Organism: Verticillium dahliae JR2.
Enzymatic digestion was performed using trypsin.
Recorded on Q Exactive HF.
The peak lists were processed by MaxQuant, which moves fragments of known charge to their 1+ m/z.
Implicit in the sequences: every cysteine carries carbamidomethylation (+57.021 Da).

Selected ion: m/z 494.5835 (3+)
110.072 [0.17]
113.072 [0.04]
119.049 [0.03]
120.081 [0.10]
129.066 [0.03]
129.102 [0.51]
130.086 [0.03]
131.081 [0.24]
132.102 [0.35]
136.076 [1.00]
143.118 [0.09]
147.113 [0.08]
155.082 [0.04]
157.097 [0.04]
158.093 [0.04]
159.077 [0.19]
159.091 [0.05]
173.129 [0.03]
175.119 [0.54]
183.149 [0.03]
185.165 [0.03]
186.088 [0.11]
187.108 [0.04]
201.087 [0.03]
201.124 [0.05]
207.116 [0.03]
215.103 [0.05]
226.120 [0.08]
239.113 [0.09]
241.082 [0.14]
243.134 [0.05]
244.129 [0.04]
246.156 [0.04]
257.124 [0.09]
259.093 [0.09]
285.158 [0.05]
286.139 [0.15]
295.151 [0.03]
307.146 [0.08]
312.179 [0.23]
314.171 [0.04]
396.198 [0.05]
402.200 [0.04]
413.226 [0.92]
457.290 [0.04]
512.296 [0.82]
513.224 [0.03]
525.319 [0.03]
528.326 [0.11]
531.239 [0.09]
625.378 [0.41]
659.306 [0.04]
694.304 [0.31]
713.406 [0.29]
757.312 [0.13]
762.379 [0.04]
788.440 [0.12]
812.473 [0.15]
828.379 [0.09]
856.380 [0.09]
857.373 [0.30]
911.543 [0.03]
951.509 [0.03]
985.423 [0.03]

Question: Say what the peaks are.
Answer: 110.07 is Imm-H; 131.08 is a2; 136.08 is Imm-Y; 158.09 is y1-NH3; 159.08 is b2; 173.13 is int(VT-CO); 175.12 is y1; 201.12 is int(VT); 207.12 is y3 2+; 239.11 is int(TH); 244.13 is int(DK); 295.15 is y2-NH3; 312.18 is y2; 396.20 is y3-NH3; 402.20 is b4; 413.23 is y3; 512.30 is y4; 531.24 is b5; 625.38 is y5; 694.30 is b6; 788.44 is y6; 857.37 is b7; 951.51 is y7

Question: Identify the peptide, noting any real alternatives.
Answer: ASDKEYYLVTHR (very high)

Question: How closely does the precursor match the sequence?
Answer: The calculated value is m/z 494.5843, and the resulting error is -1.6 ppm.

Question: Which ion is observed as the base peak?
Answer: mz=136.076; ion=Imm-Y; description=the immonium ion of tyrosine